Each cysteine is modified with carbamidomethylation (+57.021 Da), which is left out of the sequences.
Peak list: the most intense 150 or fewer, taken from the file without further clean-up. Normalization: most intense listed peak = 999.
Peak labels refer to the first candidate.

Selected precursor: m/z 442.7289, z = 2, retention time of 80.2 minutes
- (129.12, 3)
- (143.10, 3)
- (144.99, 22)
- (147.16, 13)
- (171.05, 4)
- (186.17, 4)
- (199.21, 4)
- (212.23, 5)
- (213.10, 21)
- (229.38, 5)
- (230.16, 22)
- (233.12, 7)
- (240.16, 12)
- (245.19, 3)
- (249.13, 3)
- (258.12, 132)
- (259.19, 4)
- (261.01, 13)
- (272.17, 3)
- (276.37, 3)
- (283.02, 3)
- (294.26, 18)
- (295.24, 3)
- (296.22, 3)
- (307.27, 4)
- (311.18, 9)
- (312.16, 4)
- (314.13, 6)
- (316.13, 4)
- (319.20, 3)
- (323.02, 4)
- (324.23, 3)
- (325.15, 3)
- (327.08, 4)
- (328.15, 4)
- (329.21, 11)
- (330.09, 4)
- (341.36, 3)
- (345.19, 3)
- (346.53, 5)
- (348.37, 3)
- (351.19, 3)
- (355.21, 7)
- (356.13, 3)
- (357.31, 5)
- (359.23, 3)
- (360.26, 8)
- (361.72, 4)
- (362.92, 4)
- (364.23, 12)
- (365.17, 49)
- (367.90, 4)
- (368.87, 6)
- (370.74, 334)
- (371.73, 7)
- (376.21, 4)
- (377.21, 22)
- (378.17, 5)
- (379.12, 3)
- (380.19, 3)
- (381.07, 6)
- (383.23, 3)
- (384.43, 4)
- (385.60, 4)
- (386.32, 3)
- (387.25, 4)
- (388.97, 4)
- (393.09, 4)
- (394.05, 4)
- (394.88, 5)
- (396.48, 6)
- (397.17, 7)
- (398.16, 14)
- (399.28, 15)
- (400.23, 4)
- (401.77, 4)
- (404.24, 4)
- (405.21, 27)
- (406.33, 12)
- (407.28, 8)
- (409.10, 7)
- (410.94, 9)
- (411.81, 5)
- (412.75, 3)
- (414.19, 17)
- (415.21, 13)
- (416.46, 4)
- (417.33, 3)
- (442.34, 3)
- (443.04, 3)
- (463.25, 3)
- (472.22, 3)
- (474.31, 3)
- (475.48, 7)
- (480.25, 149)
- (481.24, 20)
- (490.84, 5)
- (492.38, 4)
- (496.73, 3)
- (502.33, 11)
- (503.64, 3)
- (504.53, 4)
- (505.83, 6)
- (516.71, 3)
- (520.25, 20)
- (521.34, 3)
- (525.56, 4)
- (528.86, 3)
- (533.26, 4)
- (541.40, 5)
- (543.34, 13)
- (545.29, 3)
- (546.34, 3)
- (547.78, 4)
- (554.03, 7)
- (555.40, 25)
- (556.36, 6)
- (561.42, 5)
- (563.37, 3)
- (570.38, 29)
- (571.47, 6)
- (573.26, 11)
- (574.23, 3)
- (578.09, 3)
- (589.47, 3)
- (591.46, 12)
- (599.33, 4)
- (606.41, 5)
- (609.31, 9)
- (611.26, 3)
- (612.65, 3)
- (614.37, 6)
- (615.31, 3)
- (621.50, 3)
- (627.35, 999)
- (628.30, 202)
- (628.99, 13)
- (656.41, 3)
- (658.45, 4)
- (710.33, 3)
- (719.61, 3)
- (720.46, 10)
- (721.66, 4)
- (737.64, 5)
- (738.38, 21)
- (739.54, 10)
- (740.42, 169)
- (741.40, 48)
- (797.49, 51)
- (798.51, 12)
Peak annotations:
  144.99 b2
  230.16 a3
  258.12 b3
  365.17 y3
  370.74 y6^2
  377.21 a4
  405.21 b4
  480.25 y4
  481.24 y4 13C
  627.35 y5
  628.30 y5 13C
  738.38 b7
  739.54 b7 13C
  740.42 y6
  741.40 y6 13C
  797.49 y7
  798.51 y7 13C
Putative peptide: SGIFDAFK, probability 99%
Calculated monoisotopic mass: 883.4440 Da | Precursor error: -0.8 ppm | Matched intensity: 74% | Bonds covered: 6 of 7 | Protein: DNA topoisomerase (ATP-hydrolyzing) (parC, Q602B6) | Residues: 227-234 | Neutral mass: 883.443 Da | Residues the ladder does not order: A6-F7

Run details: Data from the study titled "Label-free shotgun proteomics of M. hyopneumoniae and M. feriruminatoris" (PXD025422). Species listed for the study: Mesomycoplasma hyopneumoniae 232 and Mycoplasma feriruminatoris. Recorded for this sample: strain: 232; material: cells; medium: Hayflick medium without glucose with 0.5% sodium pyruvate; time: 48 h growth. The protease here was trypsin. Instrument and fragmentation method: LTQ Orbitrap Velos, CID. Fragments were measured at unit resolution, so match them within 0.5 m/z.